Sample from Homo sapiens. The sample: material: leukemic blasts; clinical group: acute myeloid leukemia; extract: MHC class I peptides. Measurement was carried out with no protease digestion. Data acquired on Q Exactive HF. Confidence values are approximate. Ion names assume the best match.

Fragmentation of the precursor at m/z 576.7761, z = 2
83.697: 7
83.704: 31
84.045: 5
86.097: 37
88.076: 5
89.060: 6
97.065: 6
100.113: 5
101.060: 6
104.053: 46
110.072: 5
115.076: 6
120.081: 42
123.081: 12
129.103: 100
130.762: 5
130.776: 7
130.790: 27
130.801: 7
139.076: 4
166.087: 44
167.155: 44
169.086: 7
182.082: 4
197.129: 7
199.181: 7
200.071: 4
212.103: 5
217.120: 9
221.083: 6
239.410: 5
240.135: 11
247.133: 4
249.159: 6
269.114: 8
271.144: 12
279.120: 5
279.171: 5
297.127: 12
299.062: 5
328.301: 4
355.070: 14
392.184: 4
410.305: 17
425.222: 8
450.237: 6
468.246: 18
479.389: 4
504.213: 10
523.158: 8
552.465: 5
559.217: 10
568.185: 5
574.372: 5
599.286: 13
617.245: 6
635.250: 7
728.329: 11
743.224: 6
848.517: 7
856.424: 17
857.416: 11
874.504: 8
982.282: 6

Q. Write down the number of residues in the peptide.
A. Length: 9 residues.

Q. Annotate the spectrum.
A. 166.087 y1, 297.127 y2, 425.222 y3, 468.246 b4, 599.286 b5, 728.329 b6, 856.424 b7, 450.237 b4-H2O, 84.045 a1, 197.129 a2, 504.213 internal KDME, 86.097 immonium L/I, 104.053 immonium M, 120.081 immonium F

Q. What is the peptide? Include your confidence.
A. [Gln->pyro-Glu]-QIKDMEKMF
Assignment confidence: very high

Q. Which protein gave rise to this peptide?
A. EF-hand domain-containing protein D2 (EFHD2, Q96C19), residues 93 to 101.

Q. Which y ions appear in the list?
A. y1, y2 and y3.

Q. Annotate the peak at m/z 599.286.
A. Peak at m/z 599.286, assigned b5: the first 5 residues (QIKDM), charge 1+.